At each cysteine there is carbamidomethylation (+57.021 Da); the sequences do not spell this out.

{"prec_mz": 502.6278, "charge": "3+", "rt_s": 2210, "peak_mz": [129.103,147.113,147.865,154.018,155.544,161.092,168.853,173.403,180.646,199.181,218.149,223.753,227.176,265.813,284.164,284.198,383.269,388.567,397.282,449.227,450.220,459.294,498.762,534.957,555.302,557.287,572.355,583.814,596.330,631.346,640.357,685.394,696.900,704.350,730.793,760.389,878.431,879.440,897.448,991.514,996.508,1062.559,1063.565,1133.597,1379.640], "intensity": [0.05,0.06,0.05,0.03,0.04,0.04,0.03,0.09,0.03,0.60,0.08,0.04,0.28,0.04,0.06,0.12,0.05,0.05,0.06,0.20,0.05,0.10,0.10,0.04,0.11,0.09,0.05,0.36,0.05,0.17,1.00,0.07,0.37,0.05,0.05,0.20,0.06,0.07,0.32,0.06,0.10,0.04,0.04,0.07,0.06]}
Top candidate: ILLGLVHEGDGIAAK (0.99)
Modifications: none | Monoisotopic mass: 1504.8613 Da | Precursor error: +0.2 ppm | Cleavages seen: 11 of 14 | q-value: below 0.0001 | From protein: ATP-dependent Clp protease ATP-binding subunit ClpC1 (clpC1, A0A0D8FUM5) | Residues: 46-60 | Neutral mass: 1504.862 Da
Interpreted peaks: 640.357 [y13 2+] | 199.181 [a2] | 696.900 [y14 2+] | 583.814 [y12 2+] | 897.448 [y9] | 227.176 [b2] | 760.389 [y8] | 449.227 [y9 2+] | 631.346 [y7] | 284.198 [int. LLG] | 555.302 [y11 2+] | 498.762 [y10 2+] | 459.294 [y5] | 996.508 [y10] | 557.287 [y6-NH3] | 218.149 [y2] | 879.440 [y9-H2O] | 397.282 [b4] | 147.113 [y1] | 383.269 [int. LGLV] | 129.103 [y1-H2O]

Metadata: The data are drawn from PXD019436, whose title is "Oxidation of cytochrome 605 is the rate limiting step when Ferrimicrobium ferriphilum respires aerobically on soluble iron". The material is from Ferrimicrobium acidiphilum DSM 19497. Recorded for this sample: strain: DSM 19497; material: cells. Digest: trypsin. MS instrument: Orbitrap Fusion | fragmentation: HCD.